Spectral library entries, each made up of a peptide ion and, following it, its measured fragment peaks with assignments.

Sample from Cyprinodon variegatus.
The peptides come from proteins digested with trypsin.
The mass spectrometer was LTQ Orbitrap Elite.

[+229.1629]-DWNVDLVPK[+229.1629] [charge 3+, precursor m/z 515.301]
104.053; 13
230.170; 46 = tag ion
237.168; 16 = y2++
245.165; 11
251.248; 43
252.145; 8
253.242; 38
255.249; 51
255.261; 29
257.255; 20
257.268; 12
259.275; 10
315.260; 9
343.254; 19
345.198; 31 = b1
350.187; 7
376.276; 43 = y1
429.089; 38
456.341; 11
473.328; 100 = y2
487.309; 22
531.278; 9 = b2
558.382; 33
585.380; 23
642.403; 32
645.318; 48 = b3
716.390; 9
772.470; 7
779.755; 7
859.415; 83 = b5
888.470; 21
970.550; 7
1203.955; 7
1222.070; 7
1250.030; 8
1315.127; 10
1434.936; 8
1444.970; 9
1494.175; 9
1522.048; 8
Reliability: 99%